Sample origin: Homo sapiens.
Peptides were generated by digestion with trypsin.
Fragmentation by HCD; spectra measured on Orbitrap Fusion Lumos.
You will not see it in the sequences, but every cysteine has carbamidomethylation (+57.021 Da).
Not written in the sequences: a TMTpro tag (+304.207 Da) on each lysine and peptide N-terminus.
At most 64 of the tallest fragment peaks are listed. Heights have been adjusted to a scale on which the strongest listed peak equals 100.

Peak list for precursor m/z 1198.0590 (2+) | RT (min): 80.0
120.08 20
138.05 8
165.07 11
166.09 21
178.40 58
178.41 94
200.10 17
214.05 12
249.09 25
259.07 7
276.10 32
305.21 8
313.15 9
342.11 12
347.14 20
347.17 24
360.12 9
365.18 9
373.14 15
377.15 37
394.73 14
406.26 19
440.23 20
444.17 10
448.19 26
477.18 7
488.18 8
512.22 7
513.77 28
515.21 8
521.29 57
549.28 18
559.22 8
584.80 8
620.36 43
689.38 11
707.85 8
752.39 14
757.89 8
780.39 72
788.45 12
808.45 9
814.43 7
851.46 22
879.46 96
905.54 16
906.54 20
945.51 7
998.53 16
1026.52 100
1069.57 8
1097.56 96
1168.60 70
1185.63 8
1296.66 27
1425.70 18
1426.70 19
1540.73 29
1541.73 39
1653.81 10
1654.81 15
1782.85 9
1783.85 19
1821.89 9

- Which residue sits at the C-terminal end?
  Phenylalanine (F)

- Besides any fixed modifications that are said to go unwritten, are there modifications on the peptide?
  Yes, list oxidation on M15.

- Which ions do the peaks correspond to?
  120.08 = imm(F); 166.09 = y1; 200.10 = internal-AQ; 249.09 = internal-TM(ox); 276.10 = internal-M(ox)Q; 305.21 = tag ion; 347.14 = internal-M(ox)QA; 347.17 = y3-H2O; 365.18 = y3; 373.14 = internal-QED; 377.15 = internal-TM(ox)Q; 406.26 = b1; 444.17 = internal-AQED; 448.19 = internal-TM(ox)QA; 512.22 = y4; 521.29 = b2; 620.36 = b3; 752.39 = a4; 780.39 = b4; 851.46 = a5; 879.46 = b5; 998.53 = a6; 1026.52 = b6; 1069.57 = a7; 1097.56 = b7; 1168.60 = b8; 1296.66 = b9; 1425.70 = b10; 1426.70 = b10 isotope; 1540.73 = b11; 1541.73 = b11 isotope; 1653.81 = b12; 1654.81 = b12 isotope; 1782.85 = b13

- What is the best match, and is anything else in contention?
  TDVCVFAAQEDLETM(ox)QAF (very high)